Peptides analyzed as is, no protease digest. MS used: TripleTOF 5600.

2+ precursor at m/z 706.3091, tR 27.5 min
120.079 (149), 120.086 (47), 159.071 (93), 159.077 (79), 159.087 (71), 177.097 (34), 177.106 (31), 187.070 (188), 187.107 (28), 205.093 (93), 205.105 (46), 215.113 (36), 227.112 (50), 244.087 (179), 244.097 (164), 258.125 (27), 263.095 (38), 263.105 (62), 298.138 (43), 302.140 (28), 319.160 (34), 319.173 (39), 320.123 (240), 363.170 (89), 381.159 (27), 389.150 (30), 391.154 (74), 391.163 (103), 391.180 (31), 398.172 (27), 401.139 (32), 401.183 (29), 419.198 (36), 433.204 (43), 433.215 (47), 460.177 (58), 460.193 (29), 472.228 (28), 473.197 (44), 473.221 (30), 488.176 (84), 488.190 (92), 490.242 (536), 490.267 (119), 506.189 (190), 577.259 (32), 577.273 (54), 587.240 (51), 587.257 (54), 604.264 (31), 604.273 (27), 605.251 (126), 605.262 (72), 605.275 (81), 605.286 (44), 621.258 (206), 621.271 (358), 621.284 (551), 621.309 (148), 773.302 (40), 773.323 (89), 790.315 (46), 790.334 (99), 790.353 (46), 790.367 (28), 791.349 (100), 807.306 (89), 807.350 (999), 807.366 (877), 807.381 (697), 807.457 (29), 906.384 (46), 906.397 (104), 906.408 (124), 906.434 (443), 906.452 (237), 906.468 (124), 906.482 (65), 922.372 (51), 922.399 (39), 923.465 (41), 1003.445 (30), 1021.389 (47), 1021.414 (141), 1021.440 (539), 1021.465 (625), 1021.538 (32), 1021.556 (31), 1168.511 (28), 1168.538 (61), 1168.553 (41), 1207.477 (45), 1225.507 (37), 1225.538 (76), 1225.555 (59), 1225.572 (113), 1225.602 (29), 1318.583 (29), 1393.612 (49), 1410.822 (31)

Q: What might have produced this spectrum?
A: DAGFDVWMGNSRG (99%)

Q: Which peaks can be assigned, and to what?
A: 807.350 = y7, 1021.440 = y9, 490.242 = y5, 906.434 = y8, 621.271 = y6, 320.123 = int GFD, 506.189 = b5, 187.070 = b2, 244.097 = b3, 120.079 = Imm-F, 391.163 = b4, 791.349 = b7, 790.334 = y7-NH3, 363.170 = a4, 773.323 = b7-H2O, 488.176 = b5-H2O, 159.077 = a2, 1225.538 = y11, 605.262 = b6, 587.240 = b6-H2O, 922.372 = b8, 433.215 = y4, 319.173 = y3, 215.113 = y2-NH3, 419.198 = int GFDV, 577.259 = a6, 604.264 = y6-NH3, 473.221 = y5-NH3, 1003.445 = y9-H2O, 1318.583 = b12-H2O, 401.183 = int DVW, 1168.511 = y10, 472.228 = y5-H2O, 302.140 = y3-NH3, 604.273 = y11-H2O++